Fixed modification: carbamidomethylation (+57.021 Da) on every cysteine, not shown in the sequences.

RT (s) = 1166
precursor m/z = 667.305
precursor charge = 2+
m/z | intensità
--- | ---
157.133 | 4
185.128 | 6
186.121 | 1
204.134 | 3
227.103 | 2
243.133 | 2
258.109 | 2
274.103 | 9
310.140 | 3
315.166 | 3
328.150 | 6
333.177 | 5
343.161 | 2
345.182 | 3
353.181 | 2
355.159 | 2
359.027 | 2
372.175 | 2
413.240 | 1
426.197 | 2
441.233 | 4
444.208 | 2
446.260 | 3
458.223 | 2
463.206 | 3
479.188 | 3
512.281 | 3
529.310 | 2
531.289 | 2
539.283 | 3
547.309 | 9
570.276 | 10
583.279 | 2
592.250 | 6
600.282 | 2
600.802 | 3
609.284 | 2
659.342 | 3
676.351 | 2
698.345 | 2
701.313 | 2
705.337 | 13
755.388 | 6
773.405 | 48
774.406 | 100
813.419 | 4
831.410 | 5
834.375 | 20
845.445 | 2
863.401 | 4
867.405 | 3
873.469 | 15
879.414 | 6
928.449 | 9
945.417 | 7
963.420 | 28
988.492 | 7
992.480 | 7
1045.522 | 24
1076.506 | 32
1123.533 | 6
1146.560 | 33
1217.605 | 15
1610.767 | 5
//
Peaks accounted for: 463.206 = y4 | 592.250 = y5 +E | 705.337 = y6 +L | 834.375 = y7 +E | 963.420 = y8 +E | 1076.506 = y9 +L | 258.109 = b2 +EQ | 945.417 = y8-H2O | 353.181 = b3-H2O | 372.175 = LEE internal
Candidate: EQLEELECAGR - high, 99%
Modified residues: only the fixed ones
Molecular formula: C53H88N16O22S
Theoretical neutral mass: 1332.5980 Da
Bond coverage: 6 of 10
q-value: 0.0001
Species: Chlamydomonas reinhardtii
Order not shown by the fragments: E1-Q2, C8-R11

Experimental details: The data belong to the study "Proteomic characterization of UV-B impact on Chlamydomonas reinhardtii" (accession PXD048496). The origin of the sample is Chlamydomonas reinhardtii. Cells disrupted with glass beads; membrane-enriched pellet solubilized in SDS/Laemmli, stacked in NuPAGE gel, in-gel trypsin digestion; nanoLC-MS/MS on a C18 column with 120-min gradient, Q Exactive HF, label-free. Conditions of this sample: material: cells, membrane-enriched pellet; treatment: UV-B; time: 16 h; medium: High Salt Medium. The protease used was trypsin. MS/MS acquired on Q Exactive HF.